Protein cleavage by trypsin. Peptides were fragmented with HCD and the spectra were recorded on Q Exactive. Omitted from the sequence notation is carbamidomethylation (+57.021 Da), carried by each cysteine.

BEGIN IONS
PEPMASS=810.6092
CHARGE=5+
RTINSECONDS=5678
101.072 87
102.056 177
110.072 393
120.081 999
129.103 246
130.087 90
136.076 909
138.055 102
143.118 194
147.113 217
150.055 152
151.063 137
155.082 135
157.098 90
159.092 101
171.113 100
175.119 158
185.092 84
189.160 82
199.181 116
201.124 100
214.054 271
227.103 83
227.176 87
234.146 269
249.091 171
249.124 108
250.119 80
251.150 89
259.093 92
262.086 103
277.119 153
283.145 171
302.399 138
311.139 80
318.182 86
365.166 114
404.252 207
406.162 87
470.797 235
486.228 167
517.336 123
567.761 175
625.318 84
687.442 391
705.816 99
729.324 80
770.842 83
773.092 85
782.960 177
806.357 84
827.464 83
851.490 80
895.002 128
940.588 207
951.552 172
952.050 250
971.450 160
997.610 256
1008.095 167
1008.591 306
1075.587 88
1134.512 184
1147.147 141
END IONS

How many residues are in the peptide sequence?
A total of 35 residues.

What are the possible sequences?
TM[Oxidation]ETLHLEYFEEAM[Oxidation]NYLLSHPEVK[GG]GPGVGLLGISK (confident)

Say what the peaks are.
102.056 [imm E], 110.072 [imm H], 120.081 [imm F], 129.103 [y1-H2O], 130.087 [y1-NH3], 136.076 [imm Y], 143.118 [int. GL-CO], 147.113 [y1], 155.082 [int. GP], 157.098 [int. GV], 171.113 [int. GL], 185.092 [b2-CH4SO], 199.181 [int. LL-CO], 201.124 [int. LS], 227.103 [int. PE], 227.176 [int. LL], 234.146 [y2], 249.091 [b2], 249.124 [int. FE-CO], 251.150 [int. LH], 259.093 [int. EE], 262.086 [int. M[Oxidation]N], 277.119 [int. FE], 283.145 [int. YF-CO], 311.139 [int. YF], 365.166 [b6++], 404.252 [y4], 406.162 [int. FEE], 470.797 [y10++], 486.228 [b8++], 517.336 [y5], 567.761 [b9++], 687.442 [y7], 705.816 [b11++], 729.324 [b6], 782.960 [y15++], 851.490 [y16++], 895.002 [y17++], 940.588 [y10], 951.552 [y18++], 952.050 [y18++ iso1], 971.450 [b8], 997.610 [y11], 1008.095 [y19++], 1008.591 [y19++ iso1], 1134.512 [b9]

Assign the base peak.
The ion observed at m/z 120.081 is imm F. It represents the immonium ion of phenylalanine.